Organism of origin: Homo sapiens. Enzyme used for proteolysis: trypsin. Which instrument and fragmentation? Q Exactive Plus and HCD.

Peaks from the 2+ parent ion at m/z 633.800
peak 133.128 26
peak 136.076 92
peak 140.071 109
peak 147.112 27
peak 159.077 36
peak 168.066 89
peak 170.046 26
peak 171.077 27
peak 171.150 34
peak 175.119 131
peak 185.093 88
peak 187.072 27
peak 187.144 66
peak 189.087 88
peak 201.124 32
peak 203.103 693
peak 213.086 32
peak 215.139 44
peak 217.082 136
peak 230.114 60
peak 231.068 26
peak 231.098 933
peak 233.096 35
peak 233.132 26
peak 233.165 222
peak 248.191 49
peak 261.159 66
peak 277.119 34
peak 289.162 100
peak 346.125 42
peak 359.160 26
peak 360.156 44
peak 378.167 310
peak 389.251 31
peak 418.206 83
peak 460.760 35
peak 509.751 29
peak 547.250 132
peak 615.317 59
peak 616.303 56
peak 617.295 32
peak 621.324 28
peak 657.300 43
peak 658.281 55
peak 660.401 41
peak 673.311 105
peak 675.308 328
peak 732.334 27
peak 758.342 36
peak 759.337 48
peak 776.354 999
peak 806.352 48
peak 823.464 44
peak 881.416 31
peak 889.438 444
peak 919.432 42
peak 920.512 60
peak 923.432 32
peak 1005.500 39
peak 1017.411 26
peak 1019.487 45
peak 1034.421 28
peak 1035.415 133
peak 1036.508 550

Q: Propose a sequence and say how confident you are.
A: TEFITQEENR
Probability correct: 0.99

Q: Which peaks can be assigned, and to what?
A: 175.119 = y1, 289.162 = y2, 418.206 = y3, 547.250 = y4, 675.308 = y5, 776.354 = y6, 889.438 = y7, 1036.508 = y8, 231.098 = b2, 378.167 = b3, 657.300 = y5-H2O, 658.281 = y5-NH3, 758.342 = y6-H2O, 1019.487 = y8-NH3, 509.751 = y8-H2O²⁺, 213.086 = b2-H2O, 360.156 = b3-H2O, 203.103 = a2, 187.144 = internal-IT-CO, 215.139 = internal-IT, 230.114 = internal-TQ, 233.165 = internal-FI-CO, 261.159 = internal-FI, 277.119 = internal-EF